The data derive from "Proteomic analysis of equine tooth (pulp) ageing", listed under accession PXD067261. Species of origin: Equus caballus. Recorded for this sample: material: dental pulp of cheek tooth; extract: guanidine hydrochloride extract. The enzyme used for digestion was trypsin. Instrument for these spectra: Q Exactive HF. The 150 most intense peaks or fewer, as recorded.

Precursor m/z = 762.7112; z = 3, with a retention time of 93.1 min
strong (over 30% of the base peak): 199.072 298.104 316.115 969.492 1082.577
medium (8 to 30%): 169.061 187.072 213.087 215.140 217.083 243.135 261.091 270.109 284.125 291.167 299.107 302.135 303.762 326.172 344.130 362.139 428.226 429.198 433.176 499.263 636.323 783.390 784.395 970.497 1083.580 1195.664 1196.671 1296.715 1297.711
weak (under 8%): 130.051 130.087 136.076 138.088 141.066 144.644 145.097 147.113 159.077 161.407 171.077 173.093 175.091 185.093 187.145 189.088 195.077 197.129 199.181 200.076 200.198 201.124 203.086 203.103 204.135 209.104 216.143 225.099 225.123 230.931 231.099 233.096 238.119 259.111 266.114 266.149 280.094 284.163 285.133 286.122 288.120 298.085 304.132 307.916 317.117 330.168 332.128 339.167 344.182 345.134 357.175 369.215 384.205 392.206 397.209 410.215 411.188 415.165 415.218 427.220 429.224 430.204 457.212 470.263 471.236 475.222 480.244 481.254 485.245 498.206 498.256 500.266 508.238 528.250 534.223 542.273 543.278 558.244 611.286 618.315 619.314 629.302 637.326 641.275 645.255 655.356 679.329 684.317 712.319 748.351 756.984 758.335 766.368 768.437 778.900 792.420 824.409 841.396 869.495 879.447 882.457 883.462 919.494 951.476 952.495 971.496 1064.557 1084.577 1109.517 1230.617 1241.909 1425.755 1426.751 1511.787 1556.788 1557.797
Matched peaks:
y1-17	130.087
int TA-28	145.097
y1	147.113
a2	159.077
b2-18	169.061
int TA	173.093
int AM-28	175.091
b2	187.072
int TL-28	187.145
int SE-28	189.088
int TL-18	197.129
int SE-18	199.072
int SE-18 isotope	200.076
int IS	201.124
int AM	203.086
int ET-28	203.103
y2	204.135
int HA	209.104
int ET-18	213.087
int TL	215.140
int TL isotope	216.143
int SE	217.083
int HS	225.099
int EL-18	225.123
int ET	231.099
int ME-28	233.096
int EL	243.135
int ME	261.091
int ETA-18	284.125
int FH	285.133
int TAM-18	286.122
a3	288.120
y3	291.167
b3-18	298.104
b3-18 isotope	299.107
int ETA	302.135
int TAM	304.132
b3	316.115
b3 isotope	317.117
int LET-18	326.172
int SEL	330.168
int AME	332.128
int MET-18	344.130
int LET	344.182
int MET-18 isotope	345.134
int MET	362.139
int VFH	384.205
y4-18	410.215
b4-18	411.188
int LETA	415.218
y4	428.226
b4	429.198
b4 isotope	430.204
int ETAM	433.176
int SVFH	471.236
int METL	475.222
y5-18	481.254
y9^2	485.245
y5	499.263
y5 isotope	500.266
b5	558.244
y6-18	618.315
y6	636.323
y6 isotope	637.326
b6-18	641.275
b7-18	712.319
y7-17	766.368
y14^2	778.900
y7	783.390
y7 isotope	784.395
y8	882.457
y8 isotope	883.462
y9-18	951.476
y9	969.492
y9 isotope	970.497
y9 2nd isotope	971.496
y10-18	1064.557
y10	1082.577
y10 isotope	1083.580
y10 2nd isotope	1084.577
y11	1195.664
y11 isotope	1196.671
y12	1296.715
y12 isotope	1297.711
y13	1425.755
y13 isotope	1426.751
y14	1556.788
y14 isotope	1557.797
Peptide matches:
1. (ac)-GSELETAMETLISVFHAHSGK, probability 99%
Mods: acetylation on the N-terminus; Calculated monoisotopic mass: 2285.0998 Da; Intensity explained: 82%; Backbone bonds with an ion: 18 of 20; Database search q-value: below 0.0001; Source protein: Protein S100-A1 (S100A1, F6UNB9)